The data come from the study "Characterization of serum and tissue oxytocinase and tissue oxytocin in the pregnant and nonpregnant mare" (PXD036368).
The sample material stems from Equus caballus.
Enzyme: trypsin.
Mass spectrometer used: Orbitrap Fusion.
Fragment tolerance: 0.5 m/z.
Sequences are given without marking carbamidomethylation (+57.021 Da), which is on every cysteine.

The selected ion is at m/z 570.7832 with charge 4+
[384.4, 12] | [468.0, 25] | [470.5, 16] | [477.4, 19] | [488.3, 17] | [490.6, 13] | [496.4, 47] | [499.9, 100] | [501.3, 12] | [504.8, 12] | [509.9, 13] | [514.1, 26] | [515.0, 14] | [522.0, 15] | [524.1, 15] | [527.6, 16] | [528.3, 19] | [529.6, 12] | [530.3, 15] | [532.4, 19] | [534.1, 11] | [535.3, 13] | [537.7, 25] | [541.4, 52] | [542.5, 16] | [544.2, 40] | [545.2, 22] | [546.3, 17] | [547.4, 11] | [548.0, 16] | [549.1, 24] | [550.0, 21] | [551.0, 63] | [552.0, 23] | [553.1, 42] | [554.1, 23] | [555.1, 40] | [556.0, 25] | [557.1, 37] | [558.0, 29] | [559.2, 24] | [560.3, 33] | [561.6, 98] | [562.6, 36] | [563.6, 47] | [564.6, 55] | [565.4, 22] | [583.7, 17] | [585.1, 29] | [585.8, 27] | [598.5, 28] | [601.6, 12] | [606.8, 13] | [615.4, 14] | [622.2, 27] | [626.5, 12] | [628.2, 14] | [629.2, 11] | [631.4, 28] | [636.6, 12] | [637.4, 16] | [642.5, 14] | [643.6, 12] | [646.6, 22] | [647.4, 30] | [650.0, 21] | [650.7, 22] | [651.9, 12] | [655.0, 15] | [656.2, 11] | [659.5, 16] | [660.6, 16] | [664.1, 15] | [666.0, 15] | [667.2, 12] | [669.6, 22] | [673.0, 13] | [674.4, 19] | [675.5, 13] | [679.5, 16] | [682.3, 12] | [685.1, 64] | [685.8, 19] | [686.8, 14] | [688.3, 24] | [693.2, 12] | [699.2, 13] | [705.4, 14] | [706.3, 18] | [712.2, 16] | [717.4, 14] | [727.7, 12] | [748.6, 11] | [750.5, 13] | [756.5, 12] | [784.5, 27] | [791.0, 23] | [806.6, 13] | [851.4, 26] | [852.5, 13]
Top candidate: SSRPIQDSHGNLHGYVAEGGAK (prob. 99%)
Formula: C96H150N32O33
Calculated monoisotopic mass: 2279.1043 Da
Error: -0.3 ppm
Intensity explained: 13%
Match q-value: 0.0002
Taxon: Equus caballus
Order not fixed by the main ion series: S1-I5, S8-H13, G14-Y15, A17-K22
Fragment annotation: 532.4 y6 | 631.4 y7 | 851.4 y9 | 499.9 y15^3 | 806.6 y16^2 | 541.4 b5 | 784.5 b7 | 542.5 b5 isotope | 852.5 y9 isotope